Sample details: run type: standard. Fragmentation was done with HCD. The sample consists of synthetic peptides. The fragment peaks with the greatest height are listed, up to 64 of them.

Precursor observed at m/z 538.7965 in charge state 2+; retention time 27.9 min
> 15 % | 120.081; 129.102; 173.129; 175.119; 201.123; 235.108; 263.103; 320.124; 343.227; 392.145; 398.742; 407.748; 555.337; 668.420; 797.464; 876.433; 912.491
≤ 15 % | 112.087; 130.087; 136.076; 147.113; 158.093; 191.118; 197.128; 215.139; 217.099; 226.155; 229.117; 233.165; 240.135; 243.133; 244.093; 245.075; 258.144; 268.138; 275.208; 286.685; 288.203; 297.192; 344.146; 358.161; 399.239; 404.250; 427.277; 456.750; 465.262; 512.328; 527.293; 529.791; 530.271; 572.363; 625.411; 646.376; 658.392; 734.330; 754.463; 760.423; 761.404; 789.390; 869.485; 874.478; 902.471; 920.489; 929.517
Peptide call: FDELQRLR (confidence 99%)
Elemental formula: C47H77N15O14
Calculated monoisotopic mass: 1075.5774 Da
Precursor mass error: +0.9 ppm
Matched intensity: 67%
Measured neutral mass: 1075.578 Da
Order not fixed by the main ion series: Q5-R6
Peak assignments: Imm-R-NH3 at 112.087, Imm-F at 120.081, y1-NH3 at 158.093, y1 at 175.119, internal EL-CO at 215.139, a2 at 235.108, internal EL at 243.133, internal DE at 245.075, b2 at 263.103, y4++ at 286.685, y2 at 288.203, y5++ at 343.227, internal DEL at 358.161, b3 at 392.145, y6-H2O++ at 398.742, y6-NH3++ at 399.239, y6++ at 407.748, y3-NH3 at 427.277, y7-NH3++ at 456.750, y7++ at 465.262, internal ELQR at 527.293, precursor-H2O++ at 529.791, y4-NH3 at 555.337, y4 at 572.363, y5-NH3 at 668.420, b6 at 789.390, y6-NH3 at 797.464, a7 at 874.478, b7 at 902.471, y7-NH3 at 912.491, y7 at 929.517